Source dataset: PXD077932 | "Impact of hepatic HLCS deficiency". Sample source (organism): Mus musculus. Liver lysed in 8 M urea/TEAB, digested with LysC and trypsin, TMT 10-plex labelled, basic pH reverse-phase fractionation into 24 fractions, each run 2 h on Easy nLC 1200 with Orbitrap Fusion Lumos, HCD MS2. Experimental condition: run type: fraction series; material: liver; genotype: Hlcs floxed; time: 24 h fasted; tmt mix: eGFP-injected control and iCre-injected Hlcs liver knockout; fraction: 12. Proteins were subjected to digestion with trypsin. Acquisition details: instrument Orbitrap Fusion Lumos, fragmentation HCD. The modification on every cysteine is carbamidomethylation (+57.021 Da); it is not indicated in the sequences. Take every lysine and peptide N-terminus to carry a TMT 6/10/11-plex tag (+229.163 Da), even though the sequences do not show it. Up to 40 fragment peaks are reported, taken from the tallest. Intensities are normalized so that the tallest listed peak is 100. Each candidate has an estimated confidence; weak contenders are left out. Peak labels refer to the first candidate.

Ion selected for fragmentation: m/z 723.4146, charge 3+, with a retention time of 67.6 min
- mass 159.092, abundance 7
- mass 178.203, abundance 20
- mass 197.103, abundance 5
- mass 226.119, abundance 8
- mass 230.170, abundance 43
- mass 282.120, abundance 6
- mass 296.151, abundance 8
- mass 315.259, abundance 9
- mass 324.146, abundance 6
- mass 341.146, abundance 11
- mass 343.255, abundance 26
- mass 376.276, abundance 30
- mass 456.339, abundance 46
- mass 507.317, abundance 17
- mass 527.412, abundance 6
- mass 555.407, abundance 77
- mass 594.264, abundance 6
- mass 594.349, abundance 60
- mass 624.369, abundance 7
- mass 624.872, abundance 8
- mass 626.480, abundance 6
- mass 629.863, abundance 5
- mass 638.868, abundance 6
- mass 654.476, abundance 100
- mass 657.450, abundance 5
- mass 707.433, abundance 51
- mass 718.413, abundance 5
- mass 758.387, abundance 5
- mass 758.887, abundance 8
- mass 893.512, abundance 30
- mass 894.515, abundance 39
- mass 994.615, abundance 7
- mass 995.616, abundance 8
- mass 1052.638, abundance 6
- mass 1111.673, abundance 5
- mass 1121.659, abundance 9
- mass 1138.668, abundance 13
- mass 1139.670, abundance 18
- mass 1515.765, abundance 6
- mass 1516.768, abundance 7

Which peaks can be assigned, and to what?
  376.276 y1
  507.317 y2
  594.349 y3
  707.433 y4
  893.512 y5
  343.255 b1
  456.339 b2
  555.407 b3
  654.476 b4
  994.615 b7
  1138.668 b9
  315.259 a1
  527.412 a3
  626.480 a4
  226.119 internal PQ
  282.120 internal GSH
  296.151 internal HW-28
  324.146 internal HW
  341.146 internal PQD
  159.092 W immonium
  230.170 intact tag
  995.616 b7 M+1

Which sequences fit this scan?
LLVVPQDGSHWLSMK
Estimated confidence: very strong, 99%
Alternative assignments: none

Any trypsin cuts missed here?
Missed cleavages: none.

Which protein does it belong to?
UDP-glucuronosyltransferase 1A6 (Ugt1a6, Q64435), residues 29 to 43; the same sequence is also encoded elsewhere (other genes: 2).